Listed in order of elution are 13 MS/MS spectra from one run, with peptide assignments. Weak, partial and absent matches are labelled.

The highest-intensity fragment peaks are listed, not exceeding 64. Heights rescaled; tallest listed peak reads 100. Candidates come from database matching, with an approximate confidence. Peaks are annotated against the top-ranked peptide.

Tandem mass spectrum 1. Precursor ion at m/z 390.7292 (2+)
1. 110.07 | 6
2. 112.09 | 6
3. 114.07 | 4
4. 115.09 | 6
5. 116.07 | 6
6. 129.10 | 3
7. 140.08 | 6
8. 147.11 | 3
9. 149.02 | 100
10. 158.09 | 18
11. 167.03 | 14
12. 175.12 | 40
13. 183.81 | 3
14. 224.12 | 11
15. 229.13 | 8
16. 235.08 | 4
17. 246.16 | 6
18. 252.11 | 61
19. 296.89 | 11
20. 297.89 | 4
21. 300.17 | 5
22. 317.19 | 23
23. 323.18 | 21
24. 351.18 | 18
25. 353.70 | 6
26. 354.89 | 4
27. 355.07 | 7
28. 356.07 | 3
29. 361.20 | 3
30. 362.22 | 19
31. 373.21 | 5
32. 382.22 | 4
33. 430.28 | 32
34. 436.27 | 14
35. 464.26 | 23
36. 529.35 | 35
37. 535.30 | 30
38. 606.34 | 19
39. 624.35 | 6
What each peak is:
175.12 → y1
246.16 → y2
317.19 → y3
430.28 → y4
529.35 → y5
362.22 → y6++
252.11 → b2
351.18 → b3
464.26 → b4
535.30 → b5
606.34 → b6
158.09 → y1-NH3
229.13 → y2-NH3
300.17 → y3-NH3
353.70 → y6-NH3++
224.12 → a2
323.18 → a3
436.27 → a4
382.22 → p-NH3++
110.07 → imm. H
112.09 → imm. R-NH3
Best hit: GH(cam)VIAAR
How sure: less likely, 35%
Runners-up: (cam)-GHVIAAR, less likely, 35%
Too few site-determining ions to place the modification firmly.

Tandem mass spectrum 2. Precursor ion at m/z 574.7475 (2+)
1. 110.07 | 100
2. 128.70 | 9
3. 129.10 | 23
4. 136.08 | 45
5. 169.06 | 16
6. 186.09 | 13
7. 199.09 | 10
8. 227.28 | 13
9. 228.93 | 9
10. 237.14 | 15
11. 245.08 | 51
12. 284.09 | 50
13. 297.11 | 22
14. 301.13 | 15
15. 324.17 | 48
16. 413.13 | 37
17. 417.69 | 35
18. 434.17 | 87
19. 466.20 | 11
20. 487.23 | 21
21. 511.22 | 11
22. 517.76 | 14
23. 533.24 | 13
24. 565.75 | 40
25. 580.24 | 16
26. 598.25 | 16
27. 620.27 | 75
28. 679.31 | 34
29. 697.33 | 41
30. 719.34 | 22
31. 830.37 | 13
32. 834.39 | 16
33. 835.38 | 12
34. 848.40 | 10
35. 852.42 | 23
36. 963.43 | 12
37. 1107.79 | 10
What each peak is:
297.11 → y2
434.17 → y3
533.24 → y4
620.27 → y5
719.34 → y6
186.09 → b2
830.37 → y7-H2O
169.06 → b2-NH3
284.09 → b3-NH3
413.13 → b4-NH3
511.22 → b5-H2O
598.25 → b6-H2O
697.33 → b7-H2O
834.39 → b8-H2O
835.38 → b8-NH3
417.69 → b8-H2O++
565.75 → p-H2O++
237.14 → int. VH
245.08 → int. DE
301.13 → int. HY
324.17 → int. SVH
487.23 → int. SVHY
110.07 → imm. H
136.08 → imm. Y
Best hit: QGDEVSVHYD
How sure: almost certain, 99%
Runners-up: none found
PTMs: none; Theoretical neutral mass: 1147.4782 Da; Termini: one end was not made by the enzyme

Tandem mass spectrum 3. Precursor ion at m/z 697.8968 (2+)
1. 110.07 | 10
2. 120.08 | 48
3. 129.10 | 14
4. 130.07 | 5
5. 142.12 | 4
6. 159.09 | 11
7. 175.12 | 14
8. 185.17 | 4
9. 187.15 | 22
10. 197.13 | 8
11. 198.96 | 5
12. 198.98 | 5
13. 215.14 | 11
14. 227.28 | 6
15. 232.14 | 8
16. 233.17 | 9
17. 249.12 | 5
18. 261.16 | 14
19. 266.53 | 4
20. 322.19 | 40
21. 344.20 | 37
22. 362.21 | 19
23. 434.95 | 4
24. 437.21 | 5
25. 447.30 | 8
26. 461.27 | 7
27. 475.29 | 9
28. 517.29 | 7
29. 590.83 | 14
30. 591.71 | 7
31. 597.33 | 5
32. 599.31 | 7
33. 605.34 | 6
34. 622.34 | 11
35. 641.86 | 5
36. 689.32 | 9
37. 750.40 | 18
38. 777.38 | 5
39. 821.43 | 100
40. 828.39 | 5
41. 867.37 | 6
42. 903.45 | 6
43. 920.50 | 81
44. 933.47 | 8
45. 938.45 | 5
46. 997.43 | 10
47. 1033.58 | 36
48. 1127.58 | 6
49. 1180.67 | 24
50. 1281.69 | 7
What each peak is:
175.12 → y1
322.19 → y2
437.21 → y3
622.34 → y4
750.40 → y5
821.43 → y6
920.50 → y7
1033.58 → y8
517.29 → y8++
1180.67 → y9
590.83 → y9++
1281.69 → y10
215.14 → b2
362.21 → b3
475.29 → b4
197.13 → b2-H2O
344.20 → b3-H2O
187.15 → a2
447.30 → a4
233.17 → int. FL-CO
249.12 → int. TF
261.16 → int. FL
120.08 → imm. F
Best hit: LTFLVAQK(cam)DFR
How sure: about even, 60%
Runners-up: LTFLVAQKD(cam)FR, less likely, 15%
Too few site-determining ions to place the modification firmly.

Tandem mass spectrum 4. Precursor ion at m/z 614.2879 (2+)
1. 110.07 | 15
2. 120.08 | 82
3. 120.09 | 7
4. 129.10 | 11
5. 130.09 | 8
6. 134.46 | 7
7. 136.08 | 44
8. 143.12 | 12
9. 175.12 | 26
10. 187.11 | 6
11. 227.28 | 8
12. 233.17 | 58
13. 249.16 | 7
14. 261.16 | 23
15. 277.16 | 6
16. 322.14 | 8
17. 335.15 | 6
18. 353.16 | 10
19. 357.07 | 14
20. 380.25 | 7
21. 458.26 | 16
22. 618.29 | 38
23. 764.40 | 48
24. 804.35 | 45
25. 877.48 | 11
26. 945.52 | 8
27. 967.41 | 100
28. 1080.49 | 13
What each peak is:
175.12 → y1
458.26 → y3
618.29 → y4
804.35 → y5
967.41 → y6
1080.49 → y7
261.16 → b2
233.17 → a2
249.16 → int. LY-CO
277.16 → int. LY
120.08 → imm. F
136.08 → imm. Y
Best hit: FLYE(cam)C(cam)PWR
How sure: highly likely, 90%
Runners-up: none found
PTMs: carbamidomethylation on E4 and carbamidomethylation on C5; Theoretical neutral mass: 1226.5543 Da

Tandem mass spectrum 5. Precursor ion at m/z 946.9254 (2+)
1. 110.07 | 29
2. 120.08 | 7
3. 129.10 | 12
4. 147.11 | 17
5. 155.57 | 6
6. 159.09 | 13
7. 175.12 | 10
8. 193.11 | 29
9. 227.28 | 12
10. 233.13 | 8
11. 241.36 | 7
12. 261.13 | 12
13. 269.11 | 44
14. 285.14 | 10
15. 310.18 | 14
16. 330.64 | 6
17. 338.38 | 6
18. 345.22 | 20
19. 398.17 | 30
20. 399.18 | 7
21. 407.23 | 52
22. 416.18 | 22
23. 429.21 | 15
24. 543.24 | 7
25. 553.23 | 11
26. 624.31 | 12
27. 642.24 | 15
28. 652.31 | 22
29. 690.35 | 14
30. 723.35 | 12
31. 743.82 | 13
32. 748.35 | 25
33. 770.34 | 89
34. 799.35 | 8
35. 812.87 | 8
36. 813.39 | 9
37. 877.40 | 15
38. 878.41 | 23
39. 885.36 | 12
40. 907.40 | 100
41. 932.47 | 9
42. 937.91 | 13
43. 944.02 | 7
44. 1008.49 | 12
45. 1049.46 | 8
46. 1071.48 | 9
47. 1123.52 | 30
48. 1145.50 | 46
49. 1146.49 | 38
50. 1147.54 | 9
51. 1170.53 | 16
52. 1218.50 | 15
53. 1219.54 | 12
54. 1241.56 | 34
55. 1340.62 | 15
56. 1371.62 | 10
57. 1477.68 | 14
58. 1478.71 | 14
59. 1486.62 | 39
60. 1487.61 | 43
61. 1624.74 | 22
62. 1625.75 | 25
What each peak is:
147.11 → y1
310.18 → y2
407.23 → y3
770.34 → y6
885.36 → y7
1170.53 → y9
1241.56 → y10
1340.62 → y11
1477.68 → y12
1624.74 → y13
812.87 → y13++
878.41 → y14++
269.11 → b2
416.18 → b3
553.23 → b4
652.31 → b5
723.35 → b6
1008.49 → b8
1123.52 → b9
1371.62 → b11
1486.62 → b12
743.82 → b12++
129.10 → y1-H2O
398.17 → b3-H2O
624.31 → a5
937.91 → p-H2O++
233.13 → int. PY-CO
261.13 → int. PY
285.14 → int. FH
110.07 → imm. H
120.08 → imm. F
159.09 → imm. W
1487.61 → b12 isotope
1625.75 → y13 isotope
Best hit: HMFHVAWVDPEDPYK + a sodium ion in place of a proton (+21.982 Da) (site open)
How sure: highly likely, 90%
Runners-up: none found

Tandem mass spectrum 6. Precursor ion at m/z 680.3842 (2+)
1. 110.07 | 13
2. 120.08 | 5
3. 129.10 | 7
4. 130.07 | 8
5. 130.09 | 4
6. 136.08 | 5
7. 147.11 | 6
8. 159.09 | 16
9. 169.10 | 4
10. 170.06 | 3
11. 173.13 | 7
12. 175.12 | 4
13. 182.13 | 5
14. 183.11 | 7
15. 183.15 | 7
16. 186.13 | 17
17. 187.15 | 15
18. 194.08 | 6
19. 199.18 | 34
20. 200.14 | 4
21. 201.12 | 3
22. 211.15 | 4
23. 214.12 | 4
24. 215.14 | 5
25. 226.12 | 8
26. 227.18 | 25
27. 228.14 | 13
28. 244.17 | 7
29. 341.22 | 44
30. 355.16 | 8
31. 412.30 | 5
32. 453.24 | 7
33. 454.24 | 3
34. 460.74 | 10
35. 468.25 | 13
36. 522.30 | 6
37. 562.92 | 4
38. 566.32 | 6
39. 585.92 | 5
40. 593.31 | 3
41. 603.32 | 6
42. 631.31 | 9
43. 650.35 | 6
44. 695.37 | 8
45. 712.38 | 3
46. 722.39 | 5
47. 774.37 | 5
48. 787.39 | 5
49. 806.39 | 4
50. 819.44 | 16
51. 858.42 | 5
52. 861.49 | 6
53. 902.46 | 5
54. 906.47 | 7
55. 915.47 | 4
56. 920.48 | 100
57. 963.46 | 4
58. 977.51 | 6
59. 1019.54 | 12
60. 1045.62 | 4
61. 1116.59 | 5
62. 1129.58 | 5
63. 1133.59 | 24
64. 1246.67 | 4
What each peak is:
147.11 → y1
453.24 → y3
566.32 → y4
695.37 → y5
920.48 → y7
460.74 → y7++
1019.54 → y8
1133.59 → y9
1246.67 → y10
227.18 → b2
341.22 → b3
129.10 → y1-H2O
130.09 → y1-NH3
806.39 → y6-NH3
199.18 → a2
186.13 → int. NV-CO
200.14 → int. LN-CO
214.12 → int. NV
226.12 → int. PQ
228.14 → int. LN
355.16 → int. PQE
468.25 → int. PQEL
631.31 → int. PQELY
774.37 → int. PQELYE(me)
136.08 → imm. Y
Best hit: ILNVPQELYE(me)K
How sure: highly likely, 90%
Runners-up: none found
PTMs: methylation on E10; Theoretical neutral mass: 1358.7446 Da

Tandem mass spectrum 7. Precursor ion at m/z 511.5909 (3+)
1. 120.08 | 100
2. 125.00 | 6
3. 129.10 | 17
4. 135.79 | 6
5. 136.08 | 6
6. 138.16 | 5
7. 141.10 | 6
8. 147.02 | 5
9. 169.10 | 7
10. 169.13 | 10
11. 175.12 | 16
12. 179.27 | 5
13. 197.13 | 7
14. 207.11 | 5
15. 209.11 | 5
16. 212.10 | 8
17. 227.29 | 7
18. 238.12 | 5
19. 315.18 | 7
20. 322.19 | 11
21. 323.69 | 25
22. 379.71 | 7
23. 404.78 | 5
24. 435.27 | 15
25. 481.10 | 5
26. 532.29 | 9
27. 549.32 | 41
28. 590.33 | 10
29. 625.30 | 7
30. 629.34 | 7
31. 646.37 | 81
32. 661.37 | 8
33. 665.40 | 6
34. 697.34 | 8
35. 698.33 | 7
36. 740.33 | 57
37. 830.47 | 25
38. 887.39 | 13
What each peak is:
175.12 → y1
322.19 → y2
435.27 → y3
549.32 → y4
646.37 → y5
323.69 → y5++
625.30 → b6
740.33 → b7
887.39 → b8
532.29 → y4-NH3
629.34 → y5-NH3
315.18 → y5-NH3++
212.10 → int. PN
120.08 → imm. F
Best hit: KVN(-nh3)NADDFPNLFR
How sure: less likely, 35%
Runners-up: KVNN(-nh3)ADDFPNLFR, less likely, 35%
Too few site-determining ions to place the modification firmly.

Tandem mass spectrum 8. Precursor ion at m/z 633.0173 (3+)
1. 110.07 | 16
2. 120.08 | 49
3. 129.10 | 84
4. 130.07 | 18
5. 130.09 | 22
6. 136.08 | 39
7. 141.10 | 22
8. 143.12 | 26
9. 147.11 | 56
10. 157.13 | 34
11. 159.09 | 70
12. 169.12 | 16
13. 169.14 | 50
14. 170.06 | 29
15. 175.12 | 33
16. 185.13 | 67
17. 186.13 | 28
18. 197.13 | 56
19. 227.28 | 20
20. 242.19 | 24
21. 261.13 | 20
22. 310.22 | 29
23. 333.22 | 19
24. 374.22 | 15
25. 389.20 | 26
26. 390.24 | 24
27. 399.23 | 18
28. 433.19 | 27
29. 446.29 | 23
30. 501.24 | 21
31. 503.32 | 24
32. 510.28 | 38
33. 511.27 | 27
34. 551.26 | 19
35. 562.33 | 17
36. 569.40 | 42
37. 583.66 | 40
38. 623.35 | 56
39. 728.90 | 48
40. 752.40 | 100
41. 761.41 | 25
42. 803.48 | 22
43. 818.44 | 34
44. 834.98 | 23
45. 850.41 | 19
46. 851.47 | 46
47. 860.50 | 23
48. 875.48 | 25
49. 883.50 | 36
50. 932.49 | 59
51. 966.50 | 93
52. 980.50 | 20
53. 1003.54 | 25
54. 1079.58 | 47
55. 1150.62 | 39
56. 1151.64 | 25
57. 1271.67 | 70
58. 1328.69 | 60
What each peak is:
147.11 → y1
333.22 → y3
446.29 → y4
818.44 → y6
932.49 → y7
1003.54 → y8
1328.69 → y11
728.90 → y12++
834.98 → y14++
883.50 → y15++
1079.58 → b10
129.10 → y1-H2O
130.09 → y1-NH3
310.22 → int. PVI
159.09 → imm. W
Best hit: MPVIKPDIANWE(cam)LSVK
How sure: about even, 50%
Runners-up: none found

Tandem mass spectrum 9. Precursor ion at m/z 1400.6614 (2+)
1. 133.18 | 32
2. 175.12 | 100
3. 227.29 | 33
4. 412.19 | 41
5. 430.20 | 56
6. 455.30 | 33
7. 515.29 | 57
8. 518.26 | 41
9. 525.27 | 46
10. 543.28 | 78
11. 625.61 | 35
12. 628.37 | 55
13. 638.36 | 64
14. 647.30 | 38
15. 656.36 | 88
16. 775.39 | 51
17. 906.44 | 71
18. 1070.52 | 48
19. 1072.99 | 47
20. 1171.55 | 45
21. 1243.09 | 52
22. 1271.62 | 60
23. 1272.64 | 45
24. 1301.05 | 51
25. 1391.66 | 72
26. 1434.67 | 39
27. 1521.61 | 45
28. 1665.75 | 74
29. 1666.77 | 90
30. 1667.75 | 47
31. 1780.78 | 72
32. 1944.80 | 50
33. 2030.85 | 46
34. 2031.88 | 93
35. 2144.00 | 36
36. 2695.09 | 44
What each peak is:
175.12 → y1
518.26 → y4
647.30 → y5
775.39 → y6
906.44 → y7
1271.62 → y10
1434.67 → y11
1665.75 → y14
1780.78 → y15
2030.85 → y17
2144.00 → y18
430.20 → b5
543.28 → b6
656.36 → b7
412.19 → b5-H2O
525.27 → b6-H2O
638.36 → b7-H2O
515.29 → a6
628.37 → a7
1391.66 → p-NH3++
Best hit: LSDGGLLLSYDGSSYTTYMKEEVDR selected as M+1
How sure: almost certain, 98%
Runners-up: none found
PTMs: none; Theoretical neutral mass: 2798.2957 Da

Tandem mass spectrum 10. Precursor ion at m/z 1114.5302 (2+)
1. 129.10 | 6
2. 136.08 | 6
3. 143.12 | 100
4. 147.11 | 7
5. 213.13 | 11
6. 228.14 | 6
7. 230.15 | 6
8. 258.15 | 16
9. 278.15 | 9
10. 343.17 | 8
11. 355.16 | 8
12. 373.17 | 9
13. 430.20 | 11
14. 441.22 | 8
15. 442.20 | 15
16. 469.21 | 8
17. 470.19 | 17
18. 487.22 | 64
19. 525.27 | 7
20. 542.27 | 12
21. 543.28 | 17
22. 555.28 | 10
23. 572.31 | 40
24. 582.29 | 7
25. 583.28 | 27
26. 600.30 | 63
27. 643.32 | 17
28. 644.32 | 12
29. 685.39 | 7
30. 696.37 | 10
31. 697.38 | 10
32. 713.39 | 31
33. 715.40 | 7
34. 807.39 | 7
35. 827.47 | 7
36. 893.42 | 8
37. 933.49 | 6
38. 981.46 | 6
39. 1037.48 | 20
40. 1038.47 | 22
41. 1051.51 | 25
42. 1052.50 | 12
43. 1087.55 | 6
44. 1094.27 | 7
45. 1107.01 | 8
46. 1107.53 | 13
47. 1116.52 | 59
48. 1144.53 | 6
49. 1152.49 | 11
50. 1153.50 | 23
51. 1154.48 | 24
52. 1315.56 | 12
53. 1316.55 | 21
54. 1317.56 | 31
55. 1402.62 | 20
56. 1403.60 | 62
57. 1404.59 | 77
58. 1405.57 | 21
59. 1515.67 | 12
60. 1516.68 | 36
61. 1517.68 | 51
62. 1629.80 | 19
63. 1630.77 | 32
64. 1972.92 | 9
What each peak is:
147.11 → y1
278.15 → y2
441.22 → y3
542.27 → y4
643.32 → y5
893.42 → y7
1037.48 → y9
1152.49 → y10
1315.56 → y11
1515.67 → y13
258.15 → b2
373.17 → b3
430.20 → b4
487.22 → b5
600.30 → b6
713.39 → b7
129.10 → y1-H2O
355.16 → b3-H2O
469.21 → b5-H2O
582.29 → b6-H2O
143.12 → a1
230.15 → a2
572.31 → a6
685.39 → a7
228.14 → int. GGL
343.17 → int. DGGL
136.08 → imm. Y
1038.47 → y9 isotope
Best hit: (cam)-LSDGGLLLSYDGSSYTTYMK
How sure: about even, 55%
Runners-up: LSD(cam)GGLLLSYDGSSYTTYMK, less likely, 5%
Too few site-determining ions to place the modification firmly.

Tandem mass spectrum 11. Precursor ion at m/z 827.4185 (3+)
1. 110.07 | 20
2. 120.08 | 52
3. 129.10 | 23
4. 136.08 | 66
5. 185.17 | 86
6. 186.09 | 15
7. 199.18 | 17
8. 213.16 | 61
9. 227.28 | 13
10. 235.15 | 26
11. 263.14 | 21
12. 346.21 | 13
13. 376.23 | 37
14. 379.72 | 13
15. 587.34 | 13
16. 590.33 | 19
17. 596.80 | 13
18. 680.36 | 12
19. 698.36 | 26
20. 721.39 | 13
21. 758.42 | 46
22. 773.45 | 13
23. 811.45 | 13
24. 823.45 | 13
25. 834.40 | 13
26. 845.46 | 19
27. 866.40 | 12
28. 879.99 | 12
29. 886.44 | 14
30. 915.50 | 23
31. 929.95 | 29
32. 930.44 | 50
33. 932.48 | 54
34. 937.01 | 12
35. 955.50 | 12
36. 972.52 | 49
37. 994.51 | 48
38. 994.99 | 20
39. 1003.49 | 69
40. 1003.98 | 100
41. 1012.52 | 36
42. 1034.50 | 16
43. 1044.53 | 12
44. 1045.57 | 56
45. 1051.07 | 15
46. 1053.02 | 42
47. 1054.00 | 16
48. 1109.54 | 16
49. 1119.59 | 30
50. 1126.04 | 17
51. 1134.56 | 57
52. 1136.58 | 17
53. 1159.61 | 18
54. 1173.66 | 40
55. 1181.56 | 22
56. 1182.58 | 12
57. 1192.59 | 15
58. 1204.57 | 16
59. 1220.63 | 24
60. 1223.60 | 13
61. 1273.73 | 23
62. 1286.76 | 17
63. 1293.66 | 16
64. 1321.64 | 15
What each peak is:
346.21 → y3
698.36 → y7
811.45 → y8
955.50 → y10
1012.52 → y11
680.36 → y14++
929.95 → y18++
1003.49 → y19++
1053.02 → y20++
1134.56 → y21++
213.16 → b2
376.23 → b3
129.10 → y1-H2O
994.51 → y11-H2O
1126.04 → y21-NH3++
1204.57 → b10-H2O
185.17 → a2
235.15 → int. VY-CO
263.14 → int. VY
110.07 → imm. H
120.08 → imm. F
136.08 → imm. Y
930.44 → y18++ isotope
1003.98 → y19++ isotope
Best hit: LVYVFSQDFTVFGGSLSGAHAQK and a sodium ion in place of a proton (+21.982 Da), position not fixed by the fragments
How sure: highly likely, 90%
Runners-up: none found

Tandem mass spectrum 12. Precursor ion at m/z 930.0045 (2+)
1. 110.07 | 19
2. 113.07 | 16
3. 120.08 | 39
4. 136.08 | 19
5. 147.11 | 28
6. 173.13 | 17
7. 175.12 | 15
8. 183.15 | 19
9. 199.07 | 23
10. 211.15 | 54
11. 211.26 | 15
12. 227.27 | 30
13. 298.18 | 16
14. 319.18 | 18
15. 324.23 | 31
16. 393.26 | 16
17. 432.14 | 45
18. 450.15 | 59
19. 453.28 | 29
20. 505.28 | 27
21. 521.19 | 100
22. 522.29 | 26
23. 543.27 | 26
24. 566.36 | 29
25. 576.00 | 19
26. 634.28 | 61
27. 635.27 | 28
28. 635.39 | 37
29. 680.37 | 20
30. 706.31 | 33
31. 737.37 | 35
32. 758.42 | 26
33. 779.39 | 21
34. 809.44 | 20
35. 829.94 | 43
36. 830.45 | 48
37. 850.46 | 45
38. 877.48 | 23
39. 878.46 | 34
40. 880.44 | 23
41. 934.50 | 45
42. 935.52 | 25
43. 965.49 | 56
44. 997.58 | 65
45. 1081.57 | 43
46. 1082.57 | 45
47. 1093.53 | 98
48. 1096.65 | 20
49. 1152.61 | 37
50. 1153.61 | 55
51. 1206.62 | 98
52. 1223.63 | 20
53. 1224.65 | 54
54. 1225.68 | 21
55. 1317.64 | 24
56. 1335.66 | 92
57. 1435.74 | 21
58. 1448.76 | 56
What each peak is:
175.12 → y1
319.18 → y3
505.28 → y5
737.37 → y7
850.46 → y8
965.49 → y9
1093.53 → y10
1206.62 → y11
1335.66 → y12
1448.76 → y13
829.94 → y15++
298.18 → b3
1317.64 → y12-H2O
877.48 → y16-H2O++
393.26 → b4-H2O
635.39 → b6-H2O
173.13 → a2
324.23 → int. LPL
453.28 → int. PLLE
566.36 → int. PLLEL
830.45 → y15++ isotope
Best hit: SLPLLELQDIMTSVSGR
How sure: almost certain, 99%
Runners-up: none found
PTMs: none; Theoretical neutral mass: 1857.9870 Da; Termini: one end was not made by the enzyme

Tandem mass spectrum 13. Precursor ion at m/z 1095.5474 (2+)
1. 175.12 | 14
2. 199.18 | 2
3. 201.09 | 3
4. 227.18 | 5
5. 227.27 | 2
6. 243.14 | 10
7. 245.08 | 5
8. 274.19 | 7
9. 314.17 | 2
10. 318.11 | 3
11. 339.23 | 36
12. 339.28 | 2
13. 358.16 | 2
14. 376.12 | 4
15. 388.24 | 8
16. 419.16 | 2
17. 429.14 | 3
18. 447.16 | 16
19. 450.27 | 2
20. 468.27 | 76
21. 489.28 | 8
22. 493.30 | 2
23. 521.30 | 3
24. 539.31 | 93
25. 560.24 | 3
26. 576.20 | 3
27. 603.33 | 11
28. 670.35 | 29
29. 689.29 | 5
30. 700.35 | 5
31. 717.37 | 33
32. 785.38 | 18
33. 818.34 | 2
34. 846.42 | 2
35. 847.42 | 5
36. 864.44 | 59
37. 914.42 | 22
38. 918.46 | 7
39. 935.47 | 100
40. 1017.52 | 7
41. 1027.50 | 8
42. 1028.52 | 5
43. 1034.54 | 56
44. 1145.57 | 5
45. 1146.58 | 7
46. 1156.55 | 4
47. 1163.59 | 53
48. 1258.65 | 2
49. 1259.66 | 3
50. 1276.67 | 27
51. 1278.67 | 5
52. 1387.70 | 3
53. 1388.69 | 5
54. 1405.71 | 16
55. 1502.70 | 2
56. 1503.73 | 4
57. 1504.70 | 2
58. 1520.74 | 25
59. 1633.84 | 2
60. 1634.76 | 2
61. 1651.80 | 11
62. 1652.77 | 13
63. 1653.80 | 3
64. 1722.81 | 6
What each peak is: none
Best hit: no peptide assigned

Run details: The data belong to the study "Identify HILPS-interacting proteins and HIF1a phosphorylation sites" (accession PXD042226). Organism: Homo sapiens. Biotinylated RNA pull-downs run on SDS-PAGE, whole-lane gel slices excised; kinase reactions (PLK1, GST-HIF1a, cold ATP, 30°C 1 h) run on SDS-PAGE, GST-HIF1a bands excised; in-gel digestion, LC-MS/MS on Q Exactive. Sample conditions: material: RNA pull-down eluate; treatment: bait: biotinylated antisense HILPS RNA (control). Proteolysis: trypsin. Peptides were fragmented with HCD and the spectra were recorded on Q Exactive.